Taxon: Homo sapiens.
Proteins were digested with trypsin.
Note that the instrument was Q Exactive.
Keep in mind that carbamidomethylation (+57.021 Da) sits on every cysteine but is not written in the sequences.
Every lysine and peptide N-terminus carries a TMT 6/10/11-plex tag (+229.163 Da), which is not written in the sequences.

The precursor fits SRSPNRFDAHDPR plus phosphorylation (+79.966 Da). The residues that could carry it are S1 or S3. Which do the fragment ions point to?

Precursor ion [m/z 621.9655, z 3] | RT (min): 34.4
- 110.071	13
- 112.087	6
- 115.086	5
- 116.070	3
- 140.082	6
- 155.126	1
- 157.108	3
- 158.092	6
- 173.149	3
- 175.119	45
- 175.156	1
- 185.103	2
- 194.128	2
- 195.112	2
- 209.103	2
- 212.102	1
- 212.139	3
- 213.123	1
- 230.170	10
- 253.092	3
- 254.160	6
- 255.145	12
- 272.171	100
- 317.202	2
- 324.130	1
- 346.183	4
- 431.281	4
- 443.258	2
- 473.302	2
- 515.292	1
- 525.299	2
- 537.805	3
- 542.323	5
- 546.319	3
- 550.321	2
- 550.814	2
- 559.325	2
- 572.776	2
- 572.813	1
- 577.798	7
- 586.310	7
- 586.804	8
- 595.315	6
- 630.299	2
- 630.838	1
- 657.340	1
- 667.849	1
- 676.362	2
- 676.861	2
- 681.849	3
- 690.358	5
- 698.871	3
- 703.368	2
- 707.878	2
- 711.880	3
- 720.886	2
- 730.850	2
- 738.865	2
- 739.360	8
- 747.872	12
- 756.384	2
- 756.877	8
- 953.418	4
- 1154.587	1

The site is S3: SRS(ph)PNRFDAHDPR. S3 fits b(1) at 317.202 and b(2) at 473.302; the alternative, S1, fails to.

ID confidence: firm
Ion assignments: 175.119 y(1); 272.171 y(2); 317.202 b(1); 473.302 b(2); 157.108 y(1)-H2O; 158.092 y(1)-NH3; 254.160 y(2)-H2O; 255.145 y(2)-NH3; 542.323 b(3)-H3PO4; 586.310 b(8)-H3PO4++; 690.358 b(10)-H3PO4++; 747.872 b(11)-H3PO4++; 209.103 AH internal; 212.102 PN internal; 253.092 HD internal; 324.130 DAH internal; 630.299 PNRFD internal; 110.071 Imm-H; 112.087 Imm-R-NH3; 230.170 intact tag